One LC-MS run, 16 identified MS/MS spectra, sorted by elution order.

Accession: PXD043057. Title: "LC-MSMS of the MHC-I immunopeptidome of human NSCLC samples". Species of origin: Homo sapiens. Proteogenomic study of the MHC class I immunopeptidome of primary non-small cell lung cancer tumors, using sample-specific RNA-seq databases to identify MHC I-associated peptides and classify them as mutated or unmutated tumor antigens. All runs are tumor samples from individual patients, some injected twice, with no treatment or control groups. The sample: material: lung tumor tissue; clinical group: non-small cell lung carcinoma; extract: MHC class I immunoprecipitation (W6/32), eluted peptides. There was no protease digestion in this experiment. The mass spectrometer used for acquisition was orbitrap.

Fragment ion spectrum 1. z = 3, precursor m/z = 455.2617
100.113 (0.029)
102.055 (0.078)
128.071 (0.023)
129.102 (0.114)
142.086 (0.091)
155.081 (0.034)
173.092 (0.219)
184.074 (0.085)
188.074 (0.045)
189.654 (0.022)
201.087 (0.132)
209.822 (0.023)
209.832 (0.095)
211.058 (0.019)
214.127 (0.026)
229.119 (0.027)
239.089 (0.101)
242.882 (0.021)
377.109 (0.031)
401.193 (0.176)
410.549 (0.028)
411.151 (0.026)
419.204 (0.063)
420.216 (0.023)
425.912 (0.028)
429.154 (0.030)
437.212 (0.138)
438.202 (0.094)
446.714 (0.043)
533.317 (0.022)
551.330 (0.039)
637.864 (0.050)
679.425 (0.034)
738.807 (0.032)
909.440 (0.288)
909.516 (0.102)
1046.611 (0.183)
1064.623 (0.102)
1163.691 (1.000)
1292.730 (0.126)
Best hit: AEVEQKKKRTF (confident)
Stretches of unproven order: E4-K6, K8-F11
Assigned peaks:
mz,ion
102.055,immonium E
173.092,a2
201.087,b2
229.119,internal EV
533.317,y4-H2O
551.330,y4
637.864,y10-H2O^2
679.425,y5
1046.611,y8-H2O
1064.623,y8
1163.691,y9
1292.730,y10

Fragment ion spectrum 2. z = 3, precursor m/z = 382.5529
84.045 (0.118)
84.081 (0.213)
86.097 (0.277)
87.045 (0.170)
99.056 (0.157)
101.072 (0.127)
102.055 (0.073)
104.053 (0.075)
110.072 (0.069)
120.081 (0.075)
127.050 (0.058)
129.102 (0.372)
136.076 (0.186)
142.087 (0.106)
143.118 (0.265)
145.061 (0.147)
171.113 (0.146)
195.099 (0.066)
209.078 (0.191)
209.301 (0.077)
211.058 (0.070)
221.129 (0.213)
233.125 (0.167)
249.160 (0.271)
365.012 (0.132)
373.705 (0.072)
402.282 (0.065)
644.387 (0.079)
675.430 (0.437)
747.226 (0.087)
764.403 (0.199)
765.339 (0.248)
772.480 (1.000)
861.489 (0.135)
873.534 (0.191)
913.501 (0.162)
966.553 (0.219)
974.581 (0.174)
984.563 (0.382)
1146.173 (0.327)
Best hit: GSQTPPFKRK (fairly confident)
Stretches of unproven order: G1-S2, P6-K10
Assigned peaks:
mz,ion
84.045,immonium Q-NH3
84.081,immonium K-NH3
101.072,immonium Q
120.081,immonium F
127.050,b2-H2O
129.102,y1-H2O
145.061,b2
675.430,y5
772.480,y6
873.534,y7
984.563,y8-NH3

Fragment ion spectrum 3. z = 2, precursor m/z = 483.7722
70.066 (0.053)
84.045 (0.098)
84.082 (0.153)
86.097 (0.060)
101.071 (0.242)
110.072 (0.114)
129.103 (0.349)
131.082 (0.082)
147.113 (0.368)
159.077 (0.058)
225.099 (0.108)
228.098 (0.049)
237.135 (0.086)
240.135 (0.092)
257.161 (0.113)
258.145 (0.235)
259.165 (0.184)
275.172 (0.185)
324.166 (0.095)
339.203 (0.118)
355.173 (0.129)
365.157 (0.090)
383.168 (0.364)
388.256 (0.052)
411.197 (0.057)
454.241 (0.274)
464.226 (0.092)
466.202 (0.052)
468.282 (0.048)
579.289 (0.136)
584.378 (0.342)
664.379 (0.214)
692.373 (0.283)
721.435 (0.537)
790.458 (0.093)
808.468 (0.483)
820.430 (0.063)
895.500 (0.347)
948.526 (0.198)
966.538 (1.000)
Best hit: ASSHVPIQK (confident)
Stretches of unproven order: V5-P6
Assigned peaks:
mz,ion
70.066,immonium P
84.045,immonium Q-NH3
84.082,immonium K-NH3
86.097,immonium L/I
101.071,immonium Q
110.072,immonium H
129.103,y1-H2O
131.082,a2
147.113,y1
159.077,b2
225.099,internal SH
228.098,b3-H2O
237.135,internal HV
257.161,y2-H2O
258.145,y2-NH3
275.172,y2
324.166,internal SHV
339.203,internal PIQ
355.173,a4
365.157,b4-H2O
383.168,b4
388.256,y3
411.197,internal SSHV
464.226,b5-H2O
468.282,y4-NH3
579.289,b6
584.378,y5
664.379,a7
692.373,b7
721.435,y6
790.458,y7-H2O
808.468,y7
820.430,b8
895.500,y8
966.538,precursor

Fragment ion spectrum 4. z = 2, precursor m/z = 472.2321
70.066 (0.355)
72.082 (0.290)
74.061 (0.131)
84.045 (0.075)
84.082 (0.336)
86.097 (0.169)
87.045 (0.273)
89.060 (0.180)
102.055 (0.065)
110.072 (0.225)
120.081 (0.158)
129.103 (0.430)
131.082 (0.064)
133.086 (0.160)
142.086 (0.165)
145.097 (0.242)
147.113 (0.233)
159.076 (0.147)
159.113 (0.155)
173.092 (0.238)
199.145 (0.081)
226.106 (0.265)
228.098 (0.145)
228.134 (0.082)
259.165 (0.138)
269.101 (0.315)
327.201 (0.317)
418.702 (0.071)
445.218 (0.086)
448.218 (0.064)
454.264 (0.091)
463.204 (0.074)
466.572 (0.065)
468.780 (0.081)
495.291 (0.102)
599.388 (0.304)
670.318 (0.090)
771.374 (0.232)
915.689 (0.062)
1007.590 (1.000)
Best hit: ATTSMAYAK (fairly confident)
Stretches of unproven order: A1-T2, S4-A8
Assigned peaks:
mz,ion
74.061,immonium T
84.082,immonium K-NH3
129.103,y1-H2O
145.097,a2
147.113,y1
173.092,b2
670.318,y6
771.374,y7

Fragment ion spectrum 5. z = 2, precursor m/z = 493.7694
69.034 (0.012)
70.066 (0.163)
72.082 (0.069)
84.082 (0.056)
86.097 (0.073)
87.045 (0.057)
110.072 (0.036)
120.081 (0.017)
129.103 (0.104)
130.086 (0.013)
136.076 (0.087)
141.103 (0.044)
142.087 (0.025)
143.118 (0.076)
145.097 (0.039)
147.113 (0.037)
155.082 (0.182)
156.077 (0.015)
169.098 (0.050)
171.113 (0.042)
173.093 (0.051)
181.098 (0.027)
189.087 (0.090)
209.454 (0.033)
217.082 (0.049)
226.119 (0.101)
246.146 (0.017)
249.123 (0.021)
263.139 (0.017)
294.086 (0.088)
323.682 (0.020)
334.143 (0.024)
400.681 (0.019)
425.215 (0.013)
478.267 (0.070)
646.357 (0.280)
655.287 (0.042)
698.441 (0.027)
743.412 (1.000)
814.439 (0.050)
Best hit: ATAPPAPAYK (confident)
Stretches of unproven order: A1-T2, P5-A6, P7-Y9
Assigned peaks:
mz,ion
70.066,immonium P
84.082,immonium K-NH3
129.103,y1-H2O
130.086,y1-NH3
136.076,immonium Y
141.103,internal AP-CO
145.097,a2
147.113,y1
155.082,b2-H2O
169.098,internal AP
173.093,b2
226.119,b3-H2O
323.682,y6^2
478.267,y4
646.357,y6
743.412,y7
814.439,y8

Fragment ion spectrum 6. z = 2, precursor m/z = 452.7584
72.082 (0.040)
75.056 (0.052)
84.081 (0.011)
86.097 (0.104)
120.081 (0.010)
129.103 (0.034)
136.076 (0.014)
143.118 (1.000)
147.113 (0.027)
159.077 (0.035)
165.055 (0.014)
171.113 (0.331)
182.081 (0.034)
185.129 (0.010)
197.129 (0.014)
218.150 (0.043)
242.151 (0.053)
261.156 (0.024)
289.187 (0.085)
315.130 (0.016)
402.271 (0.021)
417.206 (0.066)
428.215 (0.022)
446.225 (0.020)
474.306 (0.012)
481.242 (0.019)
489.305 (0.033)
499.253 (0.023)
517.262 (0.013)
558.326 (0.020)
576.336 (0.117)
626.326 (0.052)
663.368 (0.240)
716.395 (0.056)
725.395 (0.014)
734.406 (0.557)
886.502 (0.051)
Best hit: GIASSSIAAK (confident)
Stretches of unproven order: G1-I2
Assigned peaks:
mz,ion
84.081,immonium K-NH3
86.097,immonium L/I
129.103,y1-H2O
143.118,a2
147.113,y1
159.077,internal AS
171.113,b2
185.129,internal IA
218.150,y2
242.151,b3
289.187,y3
402.271,y4
489.305,y5
558.326,y6-H2O
576.336,y6
663.368,y7
716.395,y8-H2O
734.406,y8

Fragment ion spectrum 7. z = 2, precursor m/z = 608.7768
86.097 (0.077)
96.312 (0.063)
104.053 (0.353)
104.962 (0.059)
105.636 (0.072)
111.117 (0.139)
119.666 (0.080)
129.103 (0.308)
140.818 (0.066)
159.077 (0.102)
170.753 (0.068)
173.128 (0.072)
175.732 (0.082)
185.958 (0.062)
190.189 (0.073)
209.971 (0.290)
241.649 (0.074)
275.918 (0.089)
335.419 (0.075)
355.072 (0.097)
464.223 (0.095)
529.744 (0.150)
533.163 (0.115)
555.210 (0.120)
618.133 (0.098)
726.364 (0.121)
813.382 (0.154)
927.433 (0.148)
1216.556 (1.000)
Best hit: GTMNSYEMRK (fairly confident)
Stretches of unproven order: G1-T2, N4-S5, Y6-K10
Assigned peaks:
mz,ion
104.053,immonium M
129.103,y1-H2O
159.077,b2
464.223,y7^2
529.744,y8^2
726.364,y5
927.433,y7
1216.556,precursor

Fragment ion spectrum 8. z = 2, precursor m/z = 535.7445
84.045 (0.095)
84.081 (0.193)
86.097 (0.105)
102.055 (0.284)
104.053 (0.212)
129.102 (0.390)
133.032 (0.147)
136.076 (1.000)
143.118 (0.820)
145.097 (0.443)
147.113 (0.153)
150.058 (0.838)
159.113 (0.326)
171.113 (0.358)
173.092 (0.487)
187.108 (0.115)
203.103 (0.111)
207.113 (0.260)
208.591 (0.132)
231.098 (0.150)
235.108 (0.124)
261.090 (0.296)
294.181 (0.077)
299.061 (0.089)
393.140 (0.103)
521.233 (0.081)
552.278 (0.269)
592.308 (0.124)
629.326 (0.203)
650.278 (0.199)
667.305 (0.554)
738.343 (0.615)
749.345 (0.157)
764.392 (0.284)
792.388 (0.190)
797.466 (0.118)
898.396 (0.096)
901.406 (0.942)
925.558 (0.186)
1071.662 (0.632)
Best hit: TAVKNDYEM (confident)
Stretches of unproven order: T1-A2, V3-D6
Assigned peaks:
mz,ion
84.045,immonium E-H2O
84.081,immonium K-NH3
102.055,immonium E
104.053,immonium M
136.076,immonium Y
145.097,a2
150.058,y1
173.092,b2
261.090,y2-H2O
393.140,internal NDY
521.233,internal KNDY
629.326,b6
764.392,a7
792.388,b7
898.396,y7
Another precursor seems to contribute: AVYADSGNFK, 2+, precursor 536.26. Ions: y1 147.113, b2 171.113, y2 294.181, y5 552.278, y6 667.305, y7 738.343, y8 901.406

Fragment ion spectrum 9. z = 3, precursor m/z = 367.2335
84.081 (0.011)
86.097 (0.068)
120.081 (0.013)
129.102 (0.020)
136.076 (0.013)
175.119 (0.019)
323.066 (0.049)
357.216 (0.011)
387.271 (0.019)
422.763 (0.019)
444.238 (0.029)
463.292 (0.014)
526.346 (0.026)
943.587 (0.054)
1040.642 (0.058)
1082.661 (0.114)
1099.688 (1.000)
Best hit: RVMGIRVLR (confident)
Stretches of unproven order: M3-G4, I5-R6, V7-L8
Assigned peaks:
mz,ion
86.097,immonium L/I
175.119,y1
357.216,b6^2
387.271,y3
422.763,y7^2
444.238,b4
463.292,b8^2
526.346,y4-NH3
943.587,y8
1099.688,precursor

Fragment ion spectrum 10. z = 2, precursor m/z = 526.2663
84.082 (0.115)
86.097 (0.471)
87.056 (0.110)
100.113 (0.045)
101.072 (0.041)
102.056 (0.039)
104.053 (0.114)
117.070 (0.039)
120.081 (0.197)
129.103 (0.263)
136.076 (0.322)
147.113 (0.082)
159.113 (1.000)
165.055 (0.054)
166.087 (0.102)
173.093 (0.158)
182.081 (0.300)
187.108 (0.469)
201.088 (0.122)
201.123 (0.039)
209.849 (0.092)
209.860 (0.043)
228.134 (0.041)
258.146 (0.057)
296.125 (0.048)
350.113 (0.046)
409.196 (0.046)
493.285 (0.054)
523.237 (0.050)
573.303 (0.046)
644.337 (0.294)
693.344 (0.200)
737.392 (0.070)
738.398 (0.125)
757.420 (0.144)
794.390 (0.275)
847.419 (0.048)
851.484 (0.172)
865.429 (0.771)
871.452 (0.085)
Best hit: SVATGLNMMK (confident)
Stretches of unproven order: S1-V2, G5-L6
Assigned peaks:
mz,ion
84.082,immonium K-NH3
86.097,immonium L/I
87.056,immonium N
104.053,immonium M
129.103,y1-H2O
147.113,y1
159.113,a2
173.093,internal AT
187.108,b2
228.134,internal LN
258.146,b3
409.196,y3
523.237,y4
693.344,y6
794.390,y7
847.419,y8-H2O
865.429,y8

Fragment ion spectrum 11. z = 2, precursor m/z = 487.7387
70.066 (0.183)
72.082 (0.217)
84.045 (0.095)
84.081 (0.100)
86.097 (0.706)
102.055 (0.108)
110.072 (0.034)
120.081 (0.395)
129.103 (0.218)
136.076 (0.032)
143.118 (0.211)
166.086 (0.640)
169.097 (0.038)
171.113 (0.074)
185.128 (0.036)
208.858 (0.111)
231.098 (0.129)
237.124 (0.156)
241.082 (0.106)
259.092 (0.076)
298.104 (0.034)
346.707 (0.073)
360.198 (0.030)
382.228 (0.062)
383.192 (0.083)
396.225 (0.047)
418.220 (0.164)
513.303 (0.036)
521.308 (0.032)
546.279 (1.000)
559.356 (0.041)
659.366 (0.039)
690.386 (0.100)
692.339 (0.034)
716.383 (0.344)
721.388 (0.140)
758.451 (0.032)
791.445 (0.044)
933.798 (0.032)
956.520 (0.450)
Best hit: EEGLGAGRW (confident)
Stretches of unproven order: G5-A6, G7-W9
Assigned peaks:
mz,ion
84.045,immonium E-H2O
86.097,immonium L/I
102.055,a1
143.118,internal GL-CO
171.113,internal GL
231.098,a2
241.082,b2-H2O
259.092,b2
298.104,b3-H2O
418.220,y3
546.279,y5
659.366,y6
716.383,y7

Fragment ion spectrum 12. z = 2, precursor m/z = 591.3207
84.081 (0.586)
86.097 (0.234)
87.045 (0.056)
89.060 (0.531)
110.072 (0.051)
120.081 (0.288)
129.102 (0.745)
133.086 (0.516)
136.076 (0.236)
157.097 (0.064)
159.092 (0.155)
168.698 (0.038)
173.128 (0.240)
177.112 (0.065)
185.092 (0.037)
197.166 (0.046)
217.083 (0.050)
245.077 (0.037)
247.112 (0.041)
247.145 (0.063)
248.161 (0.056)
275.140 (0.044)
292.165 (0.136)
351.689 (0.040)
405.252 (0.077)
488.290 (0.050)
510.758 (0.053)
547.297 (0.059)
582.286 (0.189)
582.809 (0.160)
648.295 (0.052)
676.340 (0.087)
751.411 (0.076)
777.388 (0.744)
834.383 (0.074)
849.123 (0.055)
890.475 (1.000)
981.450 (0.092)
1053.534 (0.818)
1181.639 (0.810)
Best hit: KYITEVSRW (confident)
Stretches of unproven order: V6-W9
Assigned peaks:
mz,ion
84.081,immonium K-NH3
86.097,immonium L/I
136.076,immonium Y
159.092,immonium W
275.140,b2-NH3
292.165,b2
405.252,b3
488.290,b4-H2O
547.297,y4
582.809,precursor-NH3^2
676.340,y5
777.388,y6
890.475,y7
1053.534,y8
1181.639,precursor

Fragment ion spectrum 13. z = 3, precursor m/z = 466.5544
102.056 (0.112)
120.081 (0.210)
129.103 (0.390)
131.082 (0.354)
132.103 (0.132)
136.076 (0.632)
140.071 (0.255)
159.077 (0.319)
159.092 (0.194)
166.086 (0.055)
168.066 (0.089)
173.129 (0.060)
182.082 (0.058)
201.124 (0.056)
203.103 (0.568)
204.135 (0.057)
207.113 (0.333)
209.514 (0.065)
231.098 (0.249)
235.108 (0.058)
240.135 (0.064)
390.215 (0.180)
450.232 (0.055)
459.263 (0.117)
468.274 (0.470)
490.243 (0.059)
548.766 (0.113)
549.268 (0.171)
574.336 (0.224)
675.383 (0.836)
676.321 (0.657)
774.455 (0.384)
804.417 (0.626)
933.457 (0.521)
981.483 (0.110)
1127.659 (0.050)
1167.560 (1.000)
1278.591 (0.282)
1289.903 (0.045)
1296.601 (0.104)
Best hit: TEAYEKWREW (confident)
Stretches of unproven order: R8-W10
Assigned peaks:
mz,ion
102.056,immonium E
136.076,immonium Y
159.092,immonium W
203.103,a2
207.113,internal AY-CO
231.098,b2
235.108,internal AY
490.243,y3
548.766,y7^2
676.321,y4
804.417,y5
933.457,y6
1167.560,y8
1278.591,y9-H2O
1296.601,y9

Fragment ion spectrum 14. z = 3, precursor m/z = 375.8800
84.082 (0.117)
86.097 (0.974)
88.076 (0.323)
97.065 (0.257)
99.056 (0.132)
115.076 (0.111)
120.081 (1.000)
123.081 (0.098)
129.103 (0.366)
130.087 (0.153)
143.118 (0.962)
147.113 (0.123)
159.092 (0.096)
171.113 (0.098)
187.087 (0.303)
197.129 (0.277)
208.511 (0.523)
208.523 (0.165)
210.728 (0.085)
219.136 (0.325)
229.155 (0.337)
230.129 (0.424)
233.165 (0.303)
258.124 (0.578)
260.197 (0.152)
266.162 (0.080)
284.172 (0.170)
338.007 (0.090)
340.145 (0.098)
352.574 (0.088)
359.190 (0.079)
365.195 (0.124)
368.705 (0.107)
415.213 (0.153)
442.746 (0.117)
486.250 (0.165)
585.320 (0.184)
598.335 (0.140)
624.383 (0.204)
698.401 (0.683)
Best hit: AVAWLVAMHK (confident)
Stretches of unproven order: A1-V2
Assigned peaks:
mz,ion
84.082,immonium K-NH3
86.097,immonium L/I
129.103,y1-H2O
130.087,y1-NH3
143.118,a2
147.113,y1
159.092,immonium W
171.113,b2
266.162,y2-H2O
284.172,y2
340.145,internal AMH
415.213,y3
442.746,y7^2
486.250,y4
585.320,y5
698.401,y6

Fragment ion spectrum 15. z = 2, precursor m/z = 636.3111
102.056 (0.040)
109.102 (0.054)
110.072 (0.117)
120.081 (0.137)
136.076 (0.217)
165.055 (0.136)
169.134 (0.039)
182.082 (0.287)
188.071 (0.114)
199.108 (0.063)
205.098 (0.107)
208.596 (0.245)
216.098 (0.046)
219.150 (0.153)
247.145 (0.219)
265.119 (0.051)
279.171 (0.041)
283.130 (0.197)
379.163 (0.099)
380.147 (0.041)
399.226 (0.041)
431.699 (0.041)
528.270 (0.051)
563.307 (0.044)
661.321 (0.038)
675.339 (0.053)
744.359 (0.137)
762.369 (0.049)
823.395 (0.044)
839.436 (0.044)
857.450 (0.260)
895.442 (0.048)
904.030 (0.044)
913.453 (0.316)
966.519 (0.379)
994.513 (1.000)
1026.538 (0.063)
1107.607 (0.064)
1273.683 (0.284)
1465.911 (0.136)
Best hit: TPVTEFSLNTY (confident)
Stretches of unproven order: T1-P2, V3-T4, L8-N9
Assigned peaks:
mz,ion
102.056,immonium E
120.081,immonium F
136.076,immonium Y
182.082,y1
199.108,b2
265.119,y2-H2O
283.130,y2
379.163,y3-H2O
380.147,y3-NH3
399.226,b4
528.270,b5
661.321,internal PVTEFS
675.339,b6
744.359,y6
762.369,b7
857.450,b8-H2O

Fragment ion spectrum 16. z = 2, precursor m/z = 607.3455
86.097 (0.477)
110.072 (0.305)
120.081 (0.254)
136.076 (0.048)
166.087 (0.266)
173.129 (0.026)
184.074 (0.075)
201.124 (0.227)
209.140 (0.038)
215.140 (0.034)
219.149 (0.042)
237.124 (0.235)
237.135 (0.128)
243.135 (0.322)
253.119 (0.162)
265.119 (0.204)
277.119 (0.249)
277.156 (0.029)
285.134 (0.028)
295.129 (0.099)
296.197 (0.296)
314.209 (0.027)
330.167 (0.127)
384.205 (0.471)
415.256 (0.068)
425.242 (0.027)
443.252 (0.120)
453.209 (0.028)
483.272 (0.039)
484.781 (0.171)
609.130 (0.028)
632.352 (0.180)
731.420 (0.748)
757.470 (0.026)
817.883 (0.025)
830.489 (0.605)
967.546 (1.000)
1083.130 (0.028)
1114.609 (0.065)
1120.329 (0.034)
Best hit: VFHVVTGLRW (confident)
Stretches of unproven order: T6-W10
Assigned peaks:
mz,ion
86.097,immonium L/I
110.072,immonium H
120.081,immonium F
173.129,internal VT-CO
201.124,internal VT
209.140,internal HV-CO
219.149,a2
237.135,internal HV
285.134,internal FH
384.205,b3
483.272,b4
632.352,y5
731.420,y6
830.489,y7
967.546,y8
1114.609,y9